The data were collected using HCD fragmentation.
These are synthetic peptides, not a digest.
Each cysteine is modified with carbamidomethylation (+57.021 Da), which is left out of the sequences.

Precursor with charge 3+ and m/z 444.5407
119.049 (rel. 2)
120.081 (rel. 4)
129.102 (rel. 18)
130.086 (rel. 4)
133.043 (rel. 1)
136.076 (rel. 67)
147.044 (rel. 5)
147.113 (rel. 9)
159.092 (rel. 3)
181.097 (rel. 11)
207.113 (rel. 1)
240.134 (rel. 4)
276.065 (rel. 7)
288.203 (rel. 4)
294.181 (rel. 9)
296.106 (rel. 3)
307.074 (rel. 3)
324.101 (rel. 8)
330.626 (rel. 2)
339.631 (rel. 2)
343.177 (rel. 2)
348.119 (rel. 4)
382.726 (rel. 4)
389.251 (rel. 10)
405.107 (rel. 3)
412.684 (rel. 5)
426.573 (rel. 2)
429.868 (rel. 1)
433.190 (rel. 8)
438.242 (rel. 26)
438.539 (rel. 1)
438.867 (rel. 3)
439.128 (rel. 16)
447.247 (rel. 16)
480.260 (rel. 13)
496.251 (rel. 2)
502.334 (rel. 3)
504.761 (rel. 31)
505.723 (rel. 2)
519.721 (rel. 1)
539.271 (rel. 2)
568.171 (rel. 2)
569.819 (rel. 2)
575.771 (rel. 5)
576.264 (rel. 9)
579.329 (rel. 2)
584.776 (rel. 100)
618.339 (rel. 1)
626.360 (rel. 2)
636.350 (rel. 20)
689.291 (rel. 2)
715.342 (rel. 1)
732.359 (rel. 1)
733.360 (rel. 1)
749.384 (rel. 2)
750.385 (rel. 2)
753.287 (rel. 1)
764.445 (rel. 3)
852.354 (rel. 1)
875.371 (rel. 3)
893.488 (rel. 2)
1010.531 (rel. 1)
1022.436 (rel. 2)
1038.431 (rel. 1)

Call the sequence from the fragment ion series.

Charge 3+ and m/z 444.5407 put the neutral mass of the precursor at 1330.600 Da.

We read the y series from the C-terminus, starting from water plus a proton (19.018):
y1 147.113: +128.095 = K
y2 294.181: +147.068 = F
y3 480.260: +186.079 = W
y4 579.329: +99.069 = V
y5 636.350: +57.021 = G
y6 764.445: +128.095 = K
y7 893.488: +129.043 = E
Beyond the last y ion, up to the whole peptide (MH+): 438.12 = a gap of unknown composition

From the N-terminus, the b series, with one proton (1.007) as its origin:
b2 324.101: +323.094 = a gap that could be C(+57.02) + Y
b3 439.128: +115.027 = D
b4 568.171: +129.043 = E
b6 753.287: +185.116 = a gap that could be G + K
b7 852.354: +99.067 = V
b8 1038.431: +186.077 = W
Step from the last b ion to MH+ less water: 275.17 = a gap that could be F + K

Partial sequence: <gap 323.094>DEKGVWFK.

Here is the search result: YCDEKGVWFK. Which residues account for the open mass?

YC[+57.0215] weighs 323.094, for the gap of 323.094.
Whole peptide: calculated 1330.602 Da, measured 1330.600.

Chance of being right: 0.99
Fragment matches: 147.113: y1, 294.181: y2, 480.260: y3, 579.329: y4, 636.350: y5, 764.445: y6, 382.726: y6 2+, 893.488: y7, 447.247: y7 2+, 504.761: y8 2+, 584.776: y9 2+, 324.101: b2, 439.128: b3, 568.171: b4, 753.287: b6, 852.354: b7, 1038.431: b8, 519.721: b8 2+, 129.102: y1-H2O, 130.086: y1-NH3, 438.242: y7-H2O 2+, 496.251: y8-NH3 2+, 575.771: y9-H2O 2+, 576.264: y9-NH3 2+, 339.631: b5-H2O 2+, 296.106: a2, 438.539: p-H2O 3+, 438.867: p-NH3 3+, 276.065: int(CD), 343.177: int(GVW), 405.107: int(CDE), 120.081: imm(F), 133.043: imm(C(cam)), 136.076: imm(Y), 159.092: imm(W)